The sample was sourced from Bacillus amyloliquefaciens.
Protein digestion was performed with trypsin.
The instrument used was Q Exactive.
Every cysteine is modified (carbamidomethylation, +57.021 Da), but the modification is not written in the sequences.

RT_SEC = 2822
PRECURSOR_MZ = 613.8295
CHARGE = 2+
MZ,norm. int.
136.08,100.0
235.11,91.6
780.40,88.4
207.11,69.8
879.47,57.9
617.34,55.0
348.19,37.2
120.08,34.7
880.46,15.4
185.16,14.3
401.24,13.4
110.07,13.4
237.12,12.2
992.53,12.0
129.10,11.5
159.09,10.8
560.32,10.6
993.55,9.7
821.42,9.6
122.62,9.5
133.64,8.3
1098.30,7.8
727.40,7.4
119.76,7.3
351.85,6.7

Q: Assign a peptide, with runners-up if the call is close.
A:
- AYIVYGGTNLR: very strong, 99%

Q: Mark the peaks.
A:
136.08: Imm-Y
207.11: a2
235.11: b2
348.19: b3
560.32: y5
617.34: y6
780.40: y7
879.47: y8

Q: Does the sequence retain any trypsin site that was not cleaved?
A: Zero missed sites.

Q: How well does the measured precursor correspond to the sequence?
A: The m/z calculates to 613.8300, so the error is -0.9 ppm.

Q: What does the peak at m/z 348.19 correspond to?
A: The annotation at m/z 348.19 is b3, which stands for the first 3 residues (AYI), charge 1+.